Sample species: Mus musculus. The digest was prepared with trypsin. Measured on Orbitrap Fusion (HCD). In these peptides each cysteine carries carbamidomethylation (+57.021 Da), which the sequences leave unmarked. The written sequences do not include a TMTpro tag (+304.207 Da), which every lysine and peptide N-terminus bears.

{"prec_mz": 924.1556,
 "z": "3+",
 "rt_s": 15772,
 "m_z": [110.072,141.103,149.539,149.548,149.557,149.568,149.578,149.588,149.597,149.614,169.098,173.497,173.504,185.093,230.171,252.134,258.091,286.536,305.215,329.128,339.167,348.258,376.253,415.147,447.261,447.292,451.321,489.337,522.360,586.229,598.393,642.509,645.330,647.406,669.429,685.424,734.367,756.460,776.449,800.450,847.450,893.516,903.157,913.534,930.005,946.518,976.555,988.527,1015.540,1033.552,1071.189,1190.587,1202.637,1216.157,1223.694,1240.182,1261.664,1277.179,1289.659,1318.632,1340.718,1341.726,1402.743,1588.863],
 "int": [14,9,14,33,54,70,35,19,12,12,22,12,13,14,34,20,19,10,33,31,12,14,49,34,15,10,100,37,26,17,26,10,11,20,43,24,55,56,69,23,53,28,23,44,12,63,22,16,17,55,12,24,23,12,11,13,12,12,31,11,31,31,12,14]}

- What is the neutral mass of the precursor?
  It comes to 2769.445 Da, via (m/z − 1.00728) × 3.

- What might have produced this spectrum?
  AADGDLVSPATQPCAVLDSFK [99%]

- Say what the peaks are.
  305.215 tag ion, 329.128 PCA internal, 348.258 a(1), 376.253 b(1), 447.292 b(2), 451.321 y(1), 598.393 y(2), 685.424 y(3), 734.367 b(5), 800.450 y(4), 847.450 b(6), 913.534 y(5), 946.518 b(7), 1015.540 b(8)-H2O, 1033.552 b(8), 1340.718 y(9), 1341.726 y(9)+i
Probable second peptide in the scan: AIGTEPDSDVLSEIM[Oxidation]HSFAK (3+), giving 489.337 b(2), 522.360 y(2), 647.406 b(4), 669.429 y(3), 756.460 y(4), 776.449 b(5), 893.516 y(5), 988.527 b(7), 1190.587 b(9), 1289.659 b(10), 1402.743 b(11)